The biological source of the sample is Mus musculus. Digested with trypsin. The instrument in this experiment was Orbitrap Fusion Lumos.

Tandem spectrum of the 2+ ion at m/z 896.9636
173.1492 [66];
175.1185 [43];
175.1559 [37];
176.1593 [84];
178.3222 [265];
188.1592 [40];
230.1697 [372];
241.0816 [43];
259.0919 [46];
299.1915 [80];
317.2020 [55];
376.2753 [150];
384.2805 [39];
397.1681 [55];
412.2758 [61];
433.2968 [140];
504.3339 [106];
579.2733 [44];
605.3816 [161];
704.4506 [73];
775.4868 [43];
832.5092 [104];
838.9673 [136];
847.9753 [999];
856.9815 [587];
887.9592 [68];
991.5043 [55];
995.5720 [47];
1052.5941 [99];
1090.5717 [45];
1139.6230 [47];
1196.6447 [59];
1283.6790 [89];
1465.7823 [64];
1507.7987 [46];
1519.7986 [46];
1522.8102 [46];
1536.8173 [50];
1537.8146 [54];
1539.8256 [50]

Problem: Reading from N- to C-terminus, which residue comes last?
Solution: K, that is, lysine.

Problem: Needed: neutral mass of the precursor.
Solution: 1791.913 Da, calculated as (m/z − 1.00728) × 2.

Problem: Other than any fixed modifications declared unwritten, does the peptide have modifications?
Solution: Affirmative: a TMT 6/10/11-plex tag on the N-terminus, phosphorylation on S1 and a TMT 6/10/11-plex tag on K14.

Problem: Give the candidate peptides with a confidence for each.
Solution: [TMT6plex]-S[Phospho]LSGSGYGAVTAGK[TMT6plex]
Conf.: very strong
Next best: none

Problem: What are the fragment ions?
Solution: cleaved tag = 230.1697, y1 = 376.2753, b1 = 397.1681, b2-H3PO4 = 412.2758, y2 = 433.2968, y3 = 504.3339, b3-H2O = 579.2733, y4 = 605.3816, y5 = 704.4506, y6 = 775.4868, y7 = 832.5092, precursor-H3PO4++ = 847.9753, precursor-H2O++ = 887.9592, b9-H3PO4 = 991.5043, y8 = 995.5720, y9 = 1052.5941, b10-H3PO4 = 1090.5717, y10 = 1139.6230, y11 = 1196.6447, y12 = 1283.6790

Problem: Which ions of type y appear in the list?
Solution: y1, y2, y3, y4, y5, y6, y7, y8, y9, y10, y11 and y12.

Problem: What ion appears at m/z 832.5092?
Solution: For m/z 832.5092, the assignment is y7: the last 7 residues (GAVTAGK), charge 1+.

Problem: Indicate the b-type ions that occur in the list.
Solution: b1.